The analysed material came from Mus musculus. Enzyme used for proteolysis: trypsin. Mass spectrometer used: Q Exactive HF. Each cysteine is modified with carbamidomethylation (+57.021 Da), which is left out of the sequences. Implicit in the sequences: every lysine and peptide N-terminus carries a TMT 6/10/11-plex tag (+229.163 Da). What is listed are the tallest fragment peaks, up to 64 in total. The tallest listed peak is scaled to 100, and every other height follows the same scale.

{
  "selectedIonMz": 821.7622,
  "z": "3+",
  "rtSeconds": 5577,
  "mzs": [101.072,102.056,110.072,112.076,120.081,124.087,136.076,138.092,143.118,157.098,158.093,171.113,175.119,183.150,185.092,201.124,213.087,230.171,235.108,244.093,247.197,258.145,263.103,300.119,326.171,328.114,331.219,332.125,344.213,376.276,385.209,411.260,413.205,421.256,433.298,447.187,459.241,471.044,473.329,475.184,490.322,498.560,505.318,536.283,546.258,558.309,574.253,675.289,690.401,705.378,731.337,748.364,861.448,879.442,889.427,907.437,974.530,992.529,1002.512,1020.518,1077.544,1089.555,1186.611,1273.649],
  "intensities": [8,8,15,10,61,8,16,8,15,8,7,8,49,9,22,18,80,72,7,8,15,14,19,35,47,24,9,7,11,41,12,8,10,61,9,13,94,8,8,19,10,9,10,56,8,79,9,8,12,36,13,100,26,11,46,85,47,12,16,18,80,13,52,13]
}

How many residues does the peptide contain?
20 residues long.

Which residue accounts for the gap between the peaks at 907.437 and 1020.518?
The difference is 113.081, which corresponds to leucine or isoleucine (L/I), residue mass 113.084.

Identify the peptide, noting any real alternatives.
NDVFDSLGISPDLLPDDFVR, probability 99%

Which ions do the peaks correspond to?
y1 175.119 | y3 421.256 | y4 536.283 | y6 748.364 | y7 861.448 | y8 974.530 | y9 1089.555 | y10 1186.611 | y11 1273.649 | b1 344.213 | b2 459.241 | b3 558.309 | b4 705.378 | b6 907.437 | b7 1020.518 | b8 1077.544 | y1-17 158.093 | y6-17 731.337 | b6-18 889.427 | b7-18 1002.512 | a6 879.442 | a7 992.529 | LG-28 internal 143.118 | SP-28 internal 157.098 | LG internal 171.113 | SP internal 185.092 | SL internal 201.124 | PD internal 213.087 | FD-28 internal 235.108 | SLG internal 258.145 | FD internal 263.103 | SPD internal 300.119 | PDL internal 326.171 | PDD internal 328.114 | ISPD internal 413.205 | PDDF internal 475.184 | PDDFV internal 574.253 | immonium F 120.081 | whole tag 230.171